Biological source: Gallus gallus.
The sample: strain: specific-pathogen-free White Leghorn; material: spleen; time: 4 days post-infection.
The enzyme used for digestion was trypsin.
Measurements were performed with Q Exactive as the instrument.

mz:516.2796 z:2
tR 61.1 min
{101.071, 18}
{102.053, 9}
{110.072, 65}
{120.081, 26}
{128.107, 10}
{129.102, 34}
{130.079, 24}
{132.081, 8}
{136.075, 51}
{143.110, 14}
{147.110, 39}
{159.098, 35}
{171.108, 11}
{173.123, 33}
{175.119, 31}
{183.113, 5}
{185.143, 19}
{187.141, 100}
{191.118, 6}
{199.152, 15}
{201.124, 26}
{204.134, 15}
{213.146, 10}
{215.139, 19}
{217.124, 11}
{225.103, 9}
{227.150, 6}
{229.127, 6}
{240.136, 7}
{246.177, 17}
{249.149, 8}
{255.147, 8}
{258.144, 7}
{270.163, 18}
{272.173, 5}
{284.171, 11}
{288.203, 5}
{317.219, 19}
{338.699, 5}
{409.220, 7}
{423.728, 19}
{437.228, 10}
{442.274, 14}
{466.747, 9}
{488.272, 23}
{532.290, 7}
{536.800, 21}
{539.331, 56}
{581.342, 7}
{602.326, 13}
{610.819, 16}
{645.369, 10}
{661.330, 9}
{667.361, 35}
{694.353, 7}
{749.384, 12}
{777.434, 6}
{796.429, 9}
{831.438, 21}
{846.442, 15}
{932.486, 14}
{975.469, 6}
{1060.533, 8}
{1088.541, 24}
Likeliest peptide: VTGLETFHK
Confidence in the match: 99%
Could also be: none close
Precursor error: -0.1 ppm | Bonds covered: 7 of 8 | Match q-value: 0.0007 | Observed mass: 1030.545 Da
Fragment matches:
mz,ion
147.110,y1
284.171,y2
532.290,y4
661.330,y5
831.438,y7
932.486,y8
466.747,y8(2+)
201.124,b2
258.144,b3
129.102,y1-H2O
183.113,b2-H2O
240.136,b3-H2O
110.072,immonium H
120.081,immonium F